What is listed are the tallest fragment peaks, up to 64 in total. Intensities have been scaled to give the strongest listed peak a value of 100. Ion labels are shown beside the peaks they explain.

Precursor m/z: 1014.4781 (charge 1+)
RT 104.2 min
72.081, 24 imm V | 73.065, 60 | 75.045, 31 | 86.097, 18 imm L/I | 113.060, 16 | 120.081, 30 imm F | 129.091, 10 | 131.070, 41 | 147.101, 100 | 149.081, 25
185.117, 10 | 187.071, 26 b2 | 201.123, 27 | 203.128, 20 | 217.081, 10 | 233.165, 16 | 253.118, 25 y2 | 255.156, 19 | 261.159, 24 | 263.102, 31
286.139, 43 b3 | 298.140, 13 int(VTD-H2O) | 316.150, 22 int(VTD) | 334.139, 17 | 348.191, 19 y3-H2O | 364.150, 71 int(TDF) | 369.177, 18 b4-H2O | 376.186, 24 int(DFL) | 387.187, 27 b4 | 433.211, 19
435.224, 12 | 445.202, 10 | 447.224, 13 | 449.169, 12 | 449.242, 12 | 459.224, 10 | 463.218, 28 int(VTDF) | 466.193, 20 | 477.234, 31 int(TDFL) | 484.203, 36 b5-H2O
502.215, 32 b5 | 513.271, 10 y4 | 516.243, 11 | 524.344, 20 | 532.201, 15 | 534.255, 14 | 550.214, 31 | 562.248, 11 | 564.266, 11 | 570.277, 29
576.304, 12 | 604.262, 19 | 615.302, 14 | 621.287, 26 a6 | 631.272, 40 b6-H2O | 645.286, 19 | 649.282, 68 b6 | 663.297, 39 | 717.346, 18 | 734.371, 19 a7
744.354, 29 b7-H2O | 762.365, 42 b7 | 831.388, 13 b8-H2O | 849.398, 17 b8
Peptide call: GEVTDFLSF
How sure: confident
Competing matches: none
Modified residues: none; Elemental formula: C47H67N9O16; Matched intensity: 48%; Protein match: Glycylpeptide N-tetradecanoyltransferase 1 (NMT1, P30419)

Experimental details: The sample originates from Homo sapiens. Conditions of this sample: strain: HMy2.C1R transfected with HLA-B*40:02; material: B lymphoblastoid cells; extract: HLA class I-bound peptides (W6/32 immunoaffinity, acid elution). Prep note: protease digestion skipped. The fragmentation method was HCD, and the measurements were made on Q Exactive.